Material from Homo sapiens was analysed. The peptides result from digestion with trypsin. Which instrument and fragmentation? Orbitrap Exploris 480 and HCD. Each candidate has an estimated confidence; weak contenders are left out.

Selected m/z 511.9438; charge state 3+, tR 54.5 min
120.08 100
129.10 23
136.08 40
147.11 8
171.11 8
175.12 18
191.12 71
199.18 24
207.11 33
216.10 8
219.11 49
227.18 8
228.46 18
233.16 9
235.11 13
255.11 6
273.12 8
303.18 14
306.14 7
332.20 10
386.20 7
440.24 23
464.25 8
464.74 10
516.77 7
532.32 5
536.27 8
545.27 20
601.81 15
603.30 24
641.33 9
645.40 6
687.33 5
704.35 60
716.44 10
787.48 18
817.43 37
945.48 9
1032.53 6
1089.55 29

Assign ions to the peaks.
- 175.12: y1
- 303.18: y2
- 440.24: y3
- 603.30: y4
- 704.35: y5
- 817.43: y6
- 945.48: y7
- 1032.53: y8
- 516.77: y8(2+)
- 1089.55: y9
- 545.27: y9(2+)
- 601.81: y10(2+)
- 219.11: b2
- 332.20: b3
- 687.33: y5-NH3
- 464.25: y7-H2O(2+)
- 464.74: y7-NH3(2+)
- 536.27: y9-H2O(2+)
- 191.12: a2
- 171.11: LG internal
- 199.18: IL-CO internal
- 216.10: SQ internal
- 227.18: IL internal
- 255.11: GSQ-H2O internal
- 273.12: GSQ internal
- 120.08: Imm-F
- 136.08: Imm-Y

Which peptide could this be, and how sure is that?
- AFILGSQLTYHQR (confidence 0.99)

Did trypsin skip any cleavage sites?
No site was missed.